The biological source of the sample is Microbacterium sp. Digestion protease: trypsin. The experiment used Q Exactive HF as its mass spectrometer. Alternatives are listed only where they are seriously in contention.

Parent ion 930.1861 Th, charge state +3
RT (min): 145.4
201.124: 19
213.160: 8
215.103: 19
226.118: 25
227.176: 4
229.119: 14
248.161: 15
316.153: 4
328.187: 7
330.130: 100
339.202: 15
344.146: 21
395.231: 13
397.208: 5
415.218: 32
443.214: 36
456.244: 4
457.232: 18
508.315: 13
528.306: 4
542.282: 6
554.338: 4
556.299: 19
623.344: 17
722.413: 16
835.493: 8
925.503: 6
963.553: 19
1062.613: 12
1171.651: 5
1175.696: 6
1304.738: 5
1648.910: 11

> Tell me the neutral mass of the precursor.
It comes to 2787.536 Da, via (m/z − 1.00728) × 3.

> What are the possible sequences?
VDDIIVFPQLSKEELVQIVDLFTK
Estimated probability: 99%
Competing matches: none

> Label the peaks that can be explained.
201.124 -> int LS, 213.160 -> int IV, 215.103 -> b2, 226.118 -> int PQ, 227.176 -> int II, 229.119 -> int DI, 248.161 -> y2, 328.187 -> int IVD, 330.130 -> b3, 339.202 -> int PQL, 344.146 -> int DDI, 395.231 -> y3, 415.218 -> a4, 443.214 -> b4, 456.244 -> int QIVD, 457.232 -> int DDII, 508.315 -> y4, 528.306 -> a5, 556.299 -> b5, 623.344 -> y5, 722.413 -> y6, 835.493 -> y7, 963.553 -> y8, 1062.613 -> y9, 1175.696 -> y10, 1304.738 -> y11, 1648.910 -> y14

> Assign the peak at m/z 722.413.
The peak at m/z 722.413 is assigned to y6, which represents the last 6 residues (VDLFTK), charge 1+.

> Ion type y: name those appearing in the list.
y2, y3, y4, y5, y6, y7, y8, y9, y10, y11 and y14.

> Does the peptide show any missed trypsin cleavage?
Missed cleavage count: 1; located after K12.

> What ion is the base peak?
The signal at m/z 330.130 is annotated b3: the first 3 residues (VDD), charge 1+.